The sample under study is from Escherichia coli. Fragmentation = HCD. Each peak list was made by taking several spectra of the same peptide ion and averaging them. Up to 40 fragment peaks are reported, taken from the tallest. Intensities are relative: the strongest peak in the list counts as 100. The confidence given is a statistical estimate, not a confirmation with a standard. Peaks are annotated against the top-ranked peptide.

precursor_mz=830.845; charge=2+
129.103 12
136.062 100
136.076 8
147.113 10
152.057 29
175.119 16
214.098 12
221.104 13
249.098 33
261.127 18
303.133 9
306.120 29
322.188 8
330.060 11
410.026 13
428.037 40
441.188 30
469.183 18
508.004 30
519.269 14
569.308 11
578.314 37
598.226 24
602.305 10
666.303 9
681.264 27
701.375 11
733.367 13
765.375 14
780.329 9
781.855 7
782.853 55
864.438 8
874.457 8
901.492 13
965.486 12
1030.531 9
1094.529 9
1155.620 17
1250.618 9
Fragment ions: 175.119 y1; 322.188 y2; 249.098 b2; 306.120 b3; 469.183 b4; 598.226 b5; 519.269 y5-H3PO4; 666.303 y6-H3PO4; 765.375 y7-H3PO4; 864.438 y8-H3PO4; 965.486 y9-H3PO4; 1094.529 y10-H3PO4; 681.264 b6-H2O; 780.329 b7-H2O; 221.104 a2; 441.188 a4; 781.855 precursor-H3PO4^2; 136.076 Imm-Y
Assignment: E[Glu->pyro-Glu]HGYETVVM[Oxidation]GAS[Phospho]FR 99%
PTMs: cyclisation to pyroglutamate on E1, oxidation on M9 and phosphorylation on S12
Monoisotopic mass: 1659.6753 Da
Explained intensity: 38%
Bond coverage: 6 of 13
From protein: Transaldolase B (talB, P0A870)
Order not shown by the fragments: E1-H2, T6-S12